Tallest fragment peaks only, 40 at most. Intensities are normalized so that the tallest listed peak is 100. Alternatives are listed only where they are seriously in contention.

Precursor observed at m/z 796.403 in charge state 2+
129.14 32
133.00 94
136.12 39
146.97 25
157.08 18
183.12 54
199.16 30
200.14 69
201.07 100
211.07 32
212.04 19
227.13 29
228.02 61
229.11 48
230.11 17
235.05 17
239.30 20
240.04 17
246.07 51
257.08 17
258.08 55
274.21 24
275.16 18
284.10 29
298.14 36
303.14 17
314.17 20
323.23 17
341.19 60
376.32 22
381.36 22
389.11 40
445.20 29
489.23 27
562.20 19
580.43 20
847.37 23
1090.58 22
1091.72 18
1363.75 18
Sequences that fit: {"DLC[Carbamidomethyl]LENGTLSLTQK": "99%"}
Theoretical neutral mass: 1590.7923 Da
Share of listed intensity explained: 34%
Backbone bonds with an ion: 8 of 13
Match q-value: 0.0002
From protein: DNA (cytosine-5)-methyltransferase 1 (Dnmt1, Q9Z330)
Position in protein: 89-102
Neutral mass: 1590.791 Da
Order taken from the database: D1-L2, E5-N6, G7-S10
Annotation:
- a2, 201.07
- y2-NH3, 258.08
- b3, 389.11
- b2-H2O, 211.07
- y1-H2O, 129.14
- y4, 489.23
- y1, 146.97
- y8, 847.37
- y3, 376.32
- y10, 1090.58
- y2, 275.16
- y10 M+1, 1091.72
- y12, 1363.75
- y2-H2O, 257.08

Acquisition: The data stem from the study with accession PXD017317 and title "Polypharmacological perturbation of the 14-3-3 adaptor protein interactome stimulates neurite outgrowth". The biological material was derived from Rattus norvegicus. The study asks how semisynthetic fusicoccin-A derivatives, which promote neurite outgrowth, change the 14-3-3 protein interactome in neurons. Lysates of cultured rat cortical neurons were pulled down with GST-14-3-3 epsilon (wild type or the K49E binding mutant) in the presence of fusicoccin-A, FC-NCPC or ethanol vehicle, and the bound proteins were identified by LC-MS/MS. Sample details: material: cortical neuron lysate; time: 7 days in vitro; extract: GST-14-3-3 epsilon pull-down. Protease for the digest: trypsin. Analysis was carried out on Orbitrap Fusion. Low-resolution MS/MS; allow 0.5 m/z on fragment masses.